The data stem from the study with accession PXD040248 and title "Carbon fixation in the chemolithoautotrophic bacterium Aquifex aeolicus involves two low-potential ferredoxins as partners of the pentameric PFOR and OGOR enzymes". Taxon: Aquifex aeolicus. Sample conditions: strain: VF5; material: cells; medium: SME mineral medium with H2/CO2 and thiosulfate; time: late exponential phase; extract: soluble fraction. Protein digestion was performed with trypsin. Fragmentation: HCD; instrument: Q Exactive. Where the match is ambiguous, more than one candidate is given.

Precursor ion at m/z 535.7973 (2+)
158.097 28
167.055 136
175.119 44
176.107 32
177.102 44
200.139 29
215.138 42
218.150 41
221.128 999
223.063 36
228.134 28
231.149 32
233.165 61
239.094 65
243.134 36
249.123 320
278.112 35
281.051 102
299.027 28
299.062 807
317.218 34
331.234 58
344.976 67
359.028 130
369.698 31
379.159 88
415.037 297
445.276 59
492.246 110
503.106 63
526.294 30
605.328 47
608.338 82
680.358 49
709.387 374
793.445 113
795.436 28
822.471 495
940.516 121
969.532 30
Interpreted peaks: y2-H2O at 200.139, int. IT at 215.138, y2 at 218.150, a2 at 221.128, int. NL at 228.134, b2 at 249.123, int. YN at 278.112, y3 at 331.234, int. TYN at 379.159, y4 at 445.276, int. ITYN at 492.246, y5 at 608.338, y6 at 709.387, y7 at 822.471, y8 at 969.532
Peptide: TFITYNLAK, probability 99%
PTMs: none
Elemental formula: C51H79N11O14
Share of listed intensity explained: 53%
Bond coverage: 7 of 8
Species: Aquifex aeolicus
Measured neutral mass: 1069.580 Da
Likely co-fragmented peptide: KFLSEFGIK/2 at m/z 534.81, with y3 at 317.218, b5 at 605.328, y6 at 680.358, y7 at 793.445, y8 at 940.516